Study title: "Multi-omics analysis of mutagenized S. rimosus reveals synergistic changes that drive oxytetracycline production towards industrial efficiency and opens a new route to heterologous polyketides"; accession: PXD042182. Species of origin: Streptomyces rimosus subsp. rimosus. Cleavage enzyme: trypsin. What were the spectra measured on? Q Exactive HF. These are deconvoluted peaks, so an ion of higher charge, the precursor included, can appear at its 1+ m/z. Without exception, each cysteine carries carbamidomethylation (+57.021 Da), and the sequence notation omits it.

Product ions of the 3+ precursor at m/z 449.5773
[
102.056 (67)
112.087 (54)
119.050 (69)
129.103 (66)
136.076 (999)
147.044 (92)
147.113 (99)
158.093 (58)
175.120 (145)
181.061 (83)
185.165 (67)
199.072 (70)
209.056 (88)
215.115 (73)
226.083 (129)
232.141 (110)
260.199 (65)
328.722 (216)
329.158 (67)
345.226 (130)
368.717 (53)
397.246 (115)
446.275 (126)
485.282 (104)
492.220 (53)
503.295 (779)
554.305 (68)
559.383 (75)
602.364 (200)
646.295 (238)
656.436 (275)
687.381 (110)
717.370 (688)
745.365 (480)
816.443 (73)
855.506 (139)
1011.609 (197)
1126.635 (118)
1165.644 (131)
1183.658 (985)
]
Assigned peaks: 112.087 imm. R-NH3; 136.076 imm. Y; 158.093 y1-NH3; 175.120 y1; 215.115 y2-NH3; 232.141 y2; 329.158 internal GDR; 345.226 y3; 446.275 y4; 485.282 y5-H2O; 492.220 b4; 503.295 y5; 602.364 y6; 646.295 b6; 717.370 a7; 745.365 b7; 855.506 y9; 1011.609 y10; 1126.635 y11; 1165.644 y12-H2O; 1183.658 y12
Candidate: YGDRPGVVGTLGR
Certainty: 99%
Formula: C58H95N19O18 | Matched intensity: 76% | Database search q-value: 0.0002 | Measured neutral mass: 1345.710 Da